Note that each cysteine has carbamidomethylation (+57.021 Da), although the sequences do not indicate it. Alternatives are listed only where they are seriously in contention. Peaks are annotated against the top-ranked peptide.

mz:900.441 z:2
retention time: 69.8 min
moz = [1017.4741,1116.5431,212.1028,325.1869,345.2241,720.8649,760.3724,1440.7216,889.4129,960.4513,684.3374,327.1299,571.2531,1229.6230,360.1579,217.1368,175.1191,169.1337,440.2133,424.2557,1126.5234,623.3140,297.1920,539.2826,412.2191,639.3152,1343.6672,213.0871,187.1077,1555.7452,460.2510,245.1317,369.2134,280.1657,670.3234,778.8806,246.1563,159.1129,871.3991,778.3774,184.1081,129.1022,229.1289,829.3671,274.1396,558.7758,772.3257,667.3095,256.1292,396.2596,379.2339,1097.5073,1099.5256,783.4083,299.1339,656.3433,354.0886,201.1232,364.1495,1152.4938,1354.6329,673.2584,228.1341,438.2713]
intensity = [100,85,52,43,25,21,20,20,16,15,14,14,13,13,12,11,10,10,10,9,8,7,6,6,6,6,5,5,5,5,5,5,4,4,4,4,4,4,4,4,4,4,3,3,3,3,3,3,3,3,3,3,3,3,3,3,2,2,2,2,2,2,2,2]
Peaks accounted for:
y9	1017.4741
y10	1116.5431
int PN	212.1028
int PNI	325.1869
y3	345.2241
y13²⁺	720.8649
y6	760.3724
y13	1440.7216
y7	889.4129
y8	960.4513
b6	684.3374
int DPN	327.1299
b5	571.2531
y11	1229.6230
b3	360.1579
a2	217.1368
y1	175.1191
int DPNI	440.2133
int PNIV	424.2557
y5	623.3140
y12	1343.6672
int DP	213.0871
y14	1555.7452
y4	460.2510
b2	245.1317
y14²⁺ M+1	778.8806
y2	246.1563
y7-H2O	871.3991
y14²⁺	778.3774
int PN-CO	184.1081
y2-NH3	229.1289
y10²⁺	558.7758
b6-NH3	667.3095
y10-NH3	1099.5256
b7	783.4083
a6	656.3433
int NI	228.1341
Proposed peptide: IMDPNIVGAEHYDVAR
Match probability: 99%
Other candidates: n/a
Molecular formula: C78H122N22O25S | Share of listed intensity explained: 84% | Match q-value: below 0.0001 | Order not shown by the fragments: I1-M2

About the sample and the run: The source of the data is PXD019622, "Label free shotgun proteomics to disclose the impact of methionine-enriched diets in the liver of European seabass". This one is from Dicentrarchus labrax. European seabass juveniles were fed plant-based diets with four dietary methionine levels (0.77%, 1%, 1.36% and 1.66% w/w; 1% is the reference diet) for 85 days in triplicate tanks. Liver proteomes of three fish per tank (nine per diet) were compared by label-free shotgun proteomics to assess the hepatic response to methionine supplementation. The protease used was trypsin. Instrument of acquisition: Q Exactive.